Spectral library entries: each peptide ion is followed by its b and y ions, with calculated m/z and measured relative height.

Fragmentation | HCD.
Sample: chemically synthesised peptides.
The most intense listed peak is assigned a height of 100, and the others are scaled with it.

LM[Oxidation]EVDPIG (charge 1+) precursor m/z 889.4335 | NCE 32
189.12 10 y2
261.13 86 b2
286.18 65 y3
390.17 100 b3
401.20 29 y4
489.24 23 b4
604.26 43 b5
701.32 8 b6
814.40 18 b7

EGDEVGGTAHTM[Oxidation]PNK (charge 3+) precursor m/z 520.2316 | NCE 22
407.70 1 y7++
458.22 2 y8++
486.73 7 y9++
515.24 100 y10++
564.78 22 y11++
629.30 4 y12++
686.81 3 y13++
715.32 2 y14++

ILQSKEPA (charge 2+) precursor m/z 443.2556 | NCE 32
187.11 100 y2
227.18 45 b2
316.15 8 y3
330.17 5 y6++
355.23 7 b3
386.71 7 y7++
444.25 18 y4
531.28 48 y5
659.34 46 y6
699.40 11 b6
772.42 18 y7

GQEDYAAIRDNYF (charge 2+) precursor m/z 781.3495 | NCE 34
166.09 14 y1
186.09 100 b2
315.13 15 b3
329.15 13 y2
430.16 11 b4
593.22 4 b5
664.26 3 b6
714.32 43 y5
735.29 3 b7
827.40 30 y6
898.44 60 y7
969.48 68 y8
1004.48 4 b9
1132.54 38 y9
1233.55 9 b11
1247.57 27 y10
1376.61 26 y11

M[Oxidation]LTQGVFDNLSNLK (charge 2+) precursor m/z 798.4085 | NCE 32
147.11 10 y1
260.20 10 y2
261.13 100 b2
362.17 31 b3
374.24 15 y3
461.27 33 y4
490.23 7 b4
547.25 7 b5
574.36 12 y5
646.32 7 b6
688.40 25 y6
803.43 26 y7
950.49 73 y8
1049.56 17 y9
1106.58 73 y10
1234.64 18 y11
1335.69 39 y12
1448.77 3 y13

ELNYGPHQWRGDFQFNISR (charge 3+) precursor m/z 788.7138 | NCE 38
175.12 75 y1
243.13 38 b2
262.15 21 y2
357.18 18 b3
375.24 9 y3
489.28 21 y4
520.24 11 b4
577.26 8 b5
620.32 8 y10++
636.35 23 y5
713.35 32 y11++
764.40 23 y6
777.38 42 y12++
845.91 38 y13++
894.44 62 y14++
911.47 78 y7
922.95 100 y15++
1004.48 41 y16++
1026.50 10 y8
1061.50 39 y17++
1083.52 46 y9

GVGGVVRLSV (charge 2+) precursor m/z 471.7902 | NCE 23
118.09 5 y1
157.10 44 b2
205.12 19 y2
214.12 11 b3
271.14 12 b4
313.19 2 b7++
318.20 2 y3
336.72 2 y6++
370.21 22 b5
393.75 18 y8++
413.25 8 b9++
443.28 3 y9++
469.28 6 b6
474.30 13 y4
573.37 53 y5
625.38 3 b7
672.44 9 y6
729.46 14 y7
738.46 6 b8
786.48 100 y8
825.49 6 b9

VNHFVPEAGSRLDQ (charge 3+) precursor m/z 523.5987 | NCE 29
147.08 13 y1
262.10 6 y2
299.16 3 b5++
338.17 2 y6++
347.69 17 b6++
351.18 24 b3
373.69 6 y7++
375.19 1 y3
412.21 6 b7++
447.73 6 b8++
476.24 2 b9++
486.74 56 y9++
498.25 54 b4
531.29 5 y4
597.31 100 b5
597.80 2 b11++
618.32 21 y5
654.35 2 b12++
675.34 86 y6
711.86 6 b13++
746.38 90 y7
823.41 17 b7
875.42 24 y8
894.45 1 b8
972.47 9 y9

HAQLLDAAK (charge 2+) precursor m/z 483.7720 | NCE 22
147.11 41 y1
209.10 100 b2
218.15 16 y2
282.17 1 b5++
289.19 65 y3
337.16 12 b3
339.68 3 b6++
375.20 9 b7++
404.21 9 y4
410.72 2 b8++
450.25 11 b4
517.30 10 y5
563.33 8 b5
630.38 22 y6
678.36 54 b6
749.39 21 b7
758.44 74 y7
820.43 37 b8
829.48 60 y8

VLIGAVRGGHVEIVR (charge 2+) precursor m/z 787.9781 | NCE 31
175.12 100 y1
213.16 37 b2
274.19 5 y2
326.24 6 b3
387.27 39 y3
480.79 15 b10++
516.31 9 y4
530.32 11 b11++
594.85 60 b12++
625.36 9 y12++
651.39 25 b13++
681.90 8 y13++
700.92 9 b14++
709.47 24 b7
809.46 8 y7
823.51 6 b9
866.48 40 y8
1188.68 27 b12
1400.84 23 b14

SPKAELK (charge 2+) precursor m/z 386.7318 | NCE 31
147.11 100 y1
185.09 21 b2
260.20 58 y2
294.69 8 y5++
313.19 13 b3
343.22 72 y6++
384.22 14 b4
389.24 5 y3
460.28 47 y4
513.27 43 b5
588.37 53 y5
626.35 28 b6
685.42 10 y6

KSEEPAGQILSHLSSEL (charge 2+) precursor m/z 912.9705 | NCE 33
132.10 6 y1
216.13 33 b2
261.14 10 y2
345.18 37 b3
348.18 9 y3
414.20 6 b8++
435.21 11 y4
470.74 14 b9++
474.22 91 b4
548.29 24 y5
570.80 11 b11++
571.27 9 b5
639.33 100 b12++
642.31 27 b6
676.36 13 y13++
685.35 64 y6
695.87 76 b13++
699.33 14 b7
739.39 66 b14++
772.38 66 y7
782.90 17 b15++
827.39 41 b8
847.42 54 b16++
885.47 34 y8
940.47 47 b9
998.55 14 y9
1053.56 53 b10
1140.59 69 b11
1183.63 17 y11
1254.67 7 y12
1277.65 21 b12
1351.72 57 y13

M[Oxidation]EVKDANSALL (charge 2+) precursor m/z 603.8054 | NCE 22
132.10 3 y1
245.19 38 y2
376.15 7 b3
446.20 17 b8++
481.72 100 b9++
538.26 79 b10++
804.36 3 b7
891.39 3 b8
962.42 72 b9
1075.51 7 b10

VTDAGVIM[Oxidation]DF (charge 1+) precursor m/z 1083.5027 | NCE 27
201.12 4 b2
281.11 3 y2
316.15 9 b3
387.19 7 b4
428.15 71 y3
444.21 84 b5
541.23 89 y4
543.28 100 b6
640.30 9 y5
656.36 36 b7
697.32 10 y6
768.36 10 y7
803.40 12 b8
883.39 6 y8
918.42 10 b9
984.43 2 y9